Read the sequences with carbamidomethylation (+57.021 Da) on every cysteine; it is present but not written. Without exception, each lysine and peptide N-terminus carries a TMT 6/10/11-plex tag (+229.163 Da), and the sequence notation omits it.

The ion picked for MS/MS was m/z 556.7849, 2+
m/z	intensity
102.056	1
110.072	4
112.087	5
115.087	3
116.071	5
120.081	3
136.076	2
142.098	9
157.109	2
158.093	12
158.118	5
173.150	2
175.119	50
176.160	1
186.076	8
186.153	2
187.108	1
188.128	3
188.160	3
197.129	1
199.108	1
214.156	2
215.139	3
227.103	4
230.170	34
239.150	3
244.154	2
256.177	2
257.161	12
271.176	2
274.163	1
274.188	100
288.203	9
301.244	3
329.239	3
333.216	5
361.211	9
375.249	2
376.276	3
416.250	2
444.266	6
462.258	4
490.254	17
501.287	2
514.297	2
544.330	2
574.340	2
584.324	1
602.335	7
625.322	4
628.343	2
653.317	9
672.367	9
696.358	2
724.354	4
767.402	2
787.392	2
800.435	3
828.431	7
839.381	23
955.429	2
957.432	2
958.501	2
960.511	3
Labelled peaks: y1 +R 175.119 | y2 +V 274.188 | b1 +M 361.211 | b2 +E 490.254 | b3 +Y 653.317 | b4 +A 724.354 | b5 +D 839.381 | y1-H2O 157.109 | y1-NH3 158.093 | y2-H2O 256.177 | y2-NH3 257.161 | a1 333.216 | a2 462.258 | a3 625.322 | a4 696.358 | Imm-E 102.056 | Imm-R-NH3 112.087 | Imm-Y 136.076 | cleaved tag 230.170
Call: MEYADVR
Certainty: confident
Theoretical neutral mass: 1111.5535 Da
Error: +1.6 ppm
Bond coverage: 6 of 6
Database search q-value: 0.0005
Protein: Geranylgeranyl transferase type-2 subunit alpha (Rabggta, Q9JHK4)
Protein positions: 438-444
Measured neutral mass: 1111.555 Da
Residues the ladder does not order: none

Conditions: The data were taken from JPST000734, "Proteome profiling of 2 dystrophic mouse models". The sample under study is from Mus musculus. The sample: strain: C57BL/6 background; material: tibialis anterior muscle; health: mixed: healthy and Duchenne muscular dystrophy models; time: 16 weeks of age; multiplexed genotypes: wild type, mdx, mdx52 (3 mice each); fraction: IEF fraction 34. Digestion protease: trypsin. Instrument: Q Exactive; fragmentation: HCD.